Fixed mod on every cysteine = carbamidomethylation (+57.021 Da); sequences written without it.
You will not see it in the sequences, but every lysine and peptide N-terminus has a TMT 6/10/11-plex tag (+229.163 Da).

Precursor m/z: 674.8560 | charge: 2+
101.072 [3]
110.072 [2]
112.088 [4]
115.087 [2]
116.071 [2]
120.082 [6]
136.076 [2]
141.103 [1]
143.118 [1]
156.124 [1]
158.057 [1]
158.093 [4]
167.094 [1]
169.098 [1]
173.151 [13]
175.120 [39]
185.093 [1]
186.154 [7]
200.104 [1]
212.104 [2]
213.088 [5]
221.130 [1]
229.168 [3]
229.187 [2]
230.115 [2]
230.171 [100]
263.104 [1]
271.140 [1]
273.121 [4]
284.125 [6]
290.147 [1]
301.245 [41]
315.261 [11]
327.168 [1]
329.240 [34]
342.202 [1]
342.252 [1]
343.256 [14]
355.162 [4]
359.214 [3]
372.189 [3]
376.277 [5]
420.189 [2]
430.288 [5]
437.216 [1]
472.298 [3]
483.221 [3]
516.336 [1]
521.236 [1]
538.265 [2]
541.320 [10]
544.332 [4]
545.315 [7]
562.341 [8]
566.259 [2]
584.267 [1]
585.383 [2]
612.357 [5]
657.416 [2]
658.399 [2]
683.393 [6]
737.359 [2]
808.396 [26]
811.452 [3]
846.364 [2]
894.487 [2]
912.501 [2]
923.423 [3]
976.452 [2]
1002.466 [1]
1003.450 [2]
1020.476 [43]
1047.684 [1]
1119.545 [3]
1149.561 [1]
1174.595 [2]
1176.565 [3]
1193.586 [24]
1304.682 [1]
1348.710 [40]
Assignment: VPDAAQTFDR
Est. probability: 99%
Mods: only the fixed ones
Molecular formula: C56[13C]4H94N15[15N]O19
Theoretical neutral mass: 1347.6986 Da
Share of listed intensity explained: 74%
Bonds covered: 9 of 9
Protein match: Histidinol-phosphate aminotransferase (hisC, Q0K688)
Measured neutral mass: 1347.697 Da
Peak annotations: imm Q (101.072); imm R-17 (112.088); imm F (120.082); y(1)-17 (158.093); y(1) (175.120); internal PD-28 (185.093); internal AQ (200.104); internal QT-18 (212.104); internal PD (213.088); internal QT (230.115); whole tag (230.171); internal FD (263.104); internal AAQ (271.140); y(2)-17 (273.121); internal PDA (284.125); y(2) (290.147); a(1) (301.245); b(1) (329.240); internal PDAA (355.162); internal AAQT (372.189); y(3)-17 (420.189); y(3) (437.216); internal PDAAQ (483.221); y(4)-17 (521.236); y(4) (538.265); b(3) (541.320); internal PDAAQT (584.267); b(4) (612.357); b(5) (683.393); y(6) (737.359); y(7) (808.396); b(6) (811.452); b(7)-18 (894.487); b(7) (912.501); y(8) (923.423); y(9)-18 (1002.466); y(9)-17 (1003.450); y(9) (1020.476); b(9) (1174.595); prec (1348.710)

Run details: Sample origin: Cupriavidus necator H16. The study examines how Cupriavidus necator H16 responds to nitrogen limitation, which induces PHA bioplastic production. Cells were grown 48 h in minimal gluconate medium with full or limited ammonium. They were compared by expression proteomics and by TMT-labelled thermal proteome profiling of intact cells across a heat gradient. Conditions of this sample: strain: H16; material: cells. Digestion protease: trypsin. The measurements were made on Q Exactive. Processing: isotope clusters collapsed and converted to charge 1; other peaks left as measured.